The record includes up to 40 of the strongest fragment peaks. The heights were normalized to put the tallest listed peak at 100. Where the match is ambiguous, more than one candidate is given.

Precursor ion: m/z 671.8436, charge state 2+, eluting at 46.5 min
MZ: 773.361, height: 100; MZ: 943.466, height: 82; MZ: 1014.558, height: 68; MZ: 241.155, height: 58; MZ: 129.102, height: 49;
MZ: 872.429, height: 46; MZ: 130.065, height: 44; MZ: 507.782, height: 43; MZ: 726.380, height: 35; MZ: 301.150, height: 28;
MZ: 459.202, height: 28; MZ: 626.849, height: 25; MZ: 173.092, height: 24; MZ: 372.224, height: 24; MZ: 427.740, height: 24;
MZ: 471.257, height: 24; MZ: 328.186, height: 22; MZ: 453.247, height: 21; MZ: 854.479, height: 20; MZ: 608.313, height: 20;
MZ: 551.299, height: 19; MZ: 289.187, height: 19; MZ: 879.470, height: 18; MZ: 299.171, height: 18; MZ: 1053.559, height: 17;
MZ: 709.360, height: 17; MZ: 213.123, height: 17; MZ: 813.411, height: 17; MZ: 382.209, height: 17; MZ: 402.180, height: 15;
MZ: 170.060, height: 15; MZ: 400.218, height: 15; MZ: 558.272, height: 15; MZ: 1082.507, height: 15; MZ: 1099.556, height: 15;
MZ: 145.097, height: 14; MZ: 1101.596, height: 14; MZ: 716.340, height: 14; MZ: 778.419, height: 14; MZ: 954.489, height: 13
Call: TAAGVAVGSAVGHVM[+15.9949]
Reliability: 99%
Alternatives: none found
Modified residues: oxidation on M15 | Chemical formula: C56H95N17O19S | Intensity explained: 49% | Protein: Coiled-coil-helix-coiled-coil-helix domain-containing protein 10, mitochondrial (CHCHD10, Q8WYQ3) | Residues: 51-65 | Organism: Homo sapiens | Precursor neutral mass: 1341.673 Da | Residues the ladder does not order: T1-A2, S9-A10, H13-M15
Marked peaks: {"145.097": "a2", "173.092": "b2", "299.171": "int AAGV", "301.150": "b4", "372.224": "a5", "382.209": "b5-H2O", "400.218": "b5", "402.180": "y3", "453.247": "b6-H2O", "459.202": "y4", "471.257": "b6", "558.272": "y5", "709.360": "y8-CH4SO", "716.340": "y7", "773.361": "y8", "872.429": "y9", "879.470": "y10-CH4SO", "943.466": "y10", "1099.556": "y12"}

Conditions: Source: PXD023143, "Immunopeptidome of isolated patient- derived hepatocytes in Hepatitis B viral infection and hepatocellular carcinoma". The sample analysed here came from Homo sapiens. Recorded for this sample: extract: HLA-I bound peptides (immunoprecipitation). Protease digestion: not performed. Spectra were recorded on Orbitrap Fusion Lumos using HCD fragmentation.